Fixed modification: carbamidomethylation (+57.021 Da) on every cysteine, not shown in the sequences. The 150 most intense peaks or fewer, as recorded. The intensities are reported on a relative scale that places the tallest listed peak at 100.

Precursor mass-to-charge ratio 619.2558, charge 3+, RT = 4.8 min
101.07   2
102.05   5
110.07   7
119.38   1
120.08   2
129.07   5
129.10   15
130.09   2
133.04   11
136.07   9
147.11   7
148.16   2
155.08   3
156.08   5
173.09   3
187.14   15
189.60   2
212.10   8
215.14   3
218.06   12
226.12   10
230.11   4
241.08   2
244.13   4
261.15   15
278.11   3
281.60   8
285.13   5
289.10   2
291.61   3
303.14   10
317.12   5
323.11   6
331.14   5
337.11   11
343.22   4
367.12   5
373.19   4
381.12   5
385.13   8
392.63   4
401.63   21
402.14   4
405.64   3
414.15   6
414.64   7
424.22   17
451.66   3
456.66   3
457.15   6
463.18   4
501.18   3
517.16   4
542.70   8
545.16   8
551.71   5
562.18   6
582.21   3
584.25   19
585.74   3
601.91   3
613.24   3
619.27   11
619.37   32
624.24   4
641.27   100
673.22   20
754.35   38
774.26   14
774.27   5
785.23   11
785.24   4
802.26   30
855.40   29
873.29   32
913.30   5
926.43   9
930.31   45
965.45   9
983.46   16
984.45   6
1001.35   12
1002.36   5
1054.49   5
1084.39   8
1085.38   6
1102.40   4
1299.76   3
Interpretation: CSHCQEAGATLGCYNK
Confidence: 0.99
Also possible: n/a
Modified residues: only the fixed ones
Chemical formula: C73H114N24O27S3
Calculated mass: 1854.7447 Da
Precursor error: +0.4 ppm
Intensity explained: 79%
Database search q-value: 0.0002
Labelled peaks: y1 = 147.11, y2 = 261.15, y3 = 424.22, y4 = 584.25, y5 = 641.27, y6 = 754.35, y7 = 855.40, y8 = 926.43, y9 = 983.46, y10 = 1054.49, b3 = 385.13, b4 = 545.16, b5 = 673.22, b5 2+ = 337.11, b6 = 802.26, b6 2+ = 401.63, b7 = 873.29, b8 = 930.31, b9 = 1001.35, b9 2+ = 501.18, b10 = 1102.40, b10 2+ = 551.71, y1-H2O = 129.10, y1-NH3 = 130.09, y2-NH3 = 244.13, y5-NH3 = 624.24, y9-H2O = 965.45, b3-H2O = 367.12, b6-NH3 = 785.23, b6-H2O 2+ = 392.63, b8-NH3 = 913.30, b8-H2O 2+ = 456.66, b8-NH3 2+ = 457.15, b10-H2O = 1084.39, b10-NH3 = 1085.38, b10-H2O 2+ = 542.70, a1 = 133.04, a4 = 517.16, a6 = 774.26, precursor-H2O 3+ = 613.24, int(AG) = 129.07, int(AT-H2O) = 155.08, int(AT) = 173.09, int(TL-CO) = 187.14, int(GAT-H2O) = 212.10, int(TL) = 215.14, int(GC) = 218.06, int(GAT) = 230.11, int(YN) = 278.11, int(CQ) = 289.10, int(LGC) = 331.14, int(GCY) = 381.12, imm Q = 101.07, imm E = 102.05, imm H = 110.07, imm Y = 136.07

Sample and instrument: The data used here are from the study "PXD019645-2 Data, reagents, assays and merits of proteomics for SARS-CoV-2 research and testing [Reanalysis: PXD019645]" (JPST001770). Peptides were produced with trypsin as the protease. Acquisition was done on Orbitrap Fusion Lumos.